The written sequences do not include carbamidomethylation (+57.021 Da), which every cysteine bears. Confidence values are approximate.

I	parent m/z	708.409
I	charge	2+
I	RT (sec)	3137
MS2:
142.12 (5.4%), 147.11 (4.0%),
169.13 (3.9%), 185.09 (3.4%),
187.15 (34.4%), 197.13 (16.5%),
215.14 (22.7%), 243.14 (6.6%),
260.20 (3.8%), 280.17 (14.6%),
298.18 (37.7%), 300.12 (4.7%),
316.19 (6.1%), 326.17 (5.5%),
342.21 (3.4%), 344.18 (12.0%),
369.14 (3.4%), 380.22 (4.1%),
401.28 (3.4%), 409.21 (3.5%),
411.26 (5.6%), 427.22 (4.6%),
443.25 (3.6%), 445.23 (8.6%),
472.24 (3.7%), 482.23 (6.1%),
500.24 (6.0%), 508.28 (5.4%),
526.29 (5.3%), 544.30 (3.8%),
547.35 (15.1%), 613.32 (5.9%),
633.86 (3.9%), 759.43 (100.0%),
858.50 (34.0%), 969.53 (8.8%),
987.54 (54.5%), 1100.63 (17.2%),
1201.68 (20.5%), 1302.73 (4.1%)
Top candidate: ITTIEVPDSSILK, probability 0.99
Modifications: none
Explained intensity: 86%
Protein: DENN domain-containing protein 10 (DENND10, Q8TCE6)
Position in protein: 71-83
Stretches of unproven order: P7-D8, S9-I11
Annotation: 147.11 y1; 260.20 y2; 547.35 y5; 759.43 y7; 380.22 y7^2; 858.50 y8; 987.54 y9; 1100.63 y10; 1201.68 y11; 1302.73 y12; 215.14 b2; 316.19 b3; 969.53 y9-H2O; 197.13 b2-H2O; 298.18 b3-H2O; 411.26 b4-H2O; 187.15 a2; 243.14 int(IE); 300.12 int(PDS); 326.17 int(EVP); 342.21 int(IEV); 344.18 int(TIE); 443.25 int(TIEV); 445.23 int(TTIE); 500.24 int(PDSSI); 613.32 int(PDSSIL)

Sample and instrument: organism=Homo sapiens. The spectra were recorded with HCD fragmentation.